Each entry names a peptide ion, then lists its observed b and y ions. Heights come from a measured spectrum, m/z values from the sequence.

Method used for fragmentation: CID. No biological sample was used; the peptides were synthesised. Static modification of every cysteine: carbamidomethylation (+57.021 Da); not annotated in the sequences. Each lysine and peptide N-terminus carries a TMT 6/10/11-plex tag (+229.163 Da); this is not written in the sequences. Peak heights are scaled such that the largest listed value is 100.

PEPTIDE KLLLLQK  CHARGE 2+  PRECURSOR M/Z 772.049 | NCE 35
376.276(53%) (y1);
463.844(9%) (b4++);
504.334(51%) (y2);
520.386(8%) (b5++);
584.415(14%) (b6++);
587.428(78%) (b1);
617.418(100%) (y3);
700.512(50%) (b2);
730.502(59%) (y4);
813.596(64%) (b3);
843.586(46%) (y5);
926.680(71%) (b4);
956.671(79%) (y6);
1039.764(58%) (b5);
1167.823(46%) (b6)

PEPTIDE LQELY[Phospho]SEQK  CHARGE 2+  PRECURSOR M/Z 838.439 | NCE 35
343.254(55%) (b1);
360.708(5%) (y4++);
376.276(47%) (y1);
471.313(70%) (b2);
504.334(68%) (y2);
600.355(100%) (b3);
633.377(19%) (y3);
667.316(3%) (y8++);
713.440(64%) (b4);
720.409(64%) (y4);
956.469(41%) (b5);
963.439(61%) (y5);
1043.501(11%) (b6);
1076.523(76%) (y6);
1172.544(57%) (b7);
1205.565(4%) (y7);
1300.602(46%) (b8);
1333.624(1%) (y8)

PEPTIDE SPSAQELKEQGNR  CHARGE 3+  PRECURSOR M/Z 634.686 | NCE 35
289.162(7%) (y2);
317.202(18%) (b1);
346.183(3%) (y3);
474.242(24%) (y4);
480.775(3%) (y6++);
501.287(4%) (b3);
537.317(46%) (y7++);
572.324(7%) (b4);
601.838(6%) (y8++);
603.284(7%) (y5);
650.387(28%) (b8++);
665.867(1%) (y9++);
700.383(15%) (b5);
701.386(12%) (y10++);
714.909(65%) (b9++);
744.902(6%) (y11++);
778.938(22%) (b10++);
793.428(100%) (y12++);
807.449(12%) (b11++);
829.425(19%) (b6);
864.470(40%) (b12++);
942.509(3%) (b7);
960.542(3%) (y6);
1428.810(3%) (b9)

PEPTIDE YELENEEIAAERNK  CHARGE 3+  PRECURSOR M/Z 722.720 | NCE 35
323.714(31%) (y3++);
376.276(19%) (y1);
393.234(22%) (b1);
423.753(6%) (y5++);
459.272(9%) (y6++);
490.319(38%) (y2);
515.814(72%) (y7++);
522.276(50%) (b2);
580.335(66%) (y8++);
635.360(31%) (b3);
644.857(12%) (y9++);
646.420(9%) (y3);
701.878(72%) (y10++);
764.403(56%) (b4);
766.399(31%) (y11++);
775.462(6%) (y4);
822.941(100%) (y12++);
838.920(25%) (b12++);
846.500(12%) (y5);
878.446(53%) (b5);
887.463(72%) (y13++);
895.942(38%) (b13++);
917.537(22%) (y6);
1007.488(66%) (b6);
1030.621(6%) (y7);
1136.531(75%) (b7);
1159.663(6%) (y8);
1249.615(12%) (b8);
1288.706(3%) (y9);
1320.652(9%) (b9);
1391.689(3%) (b10);
1402.749(3%) (y10);
1520.732(9%) (b11)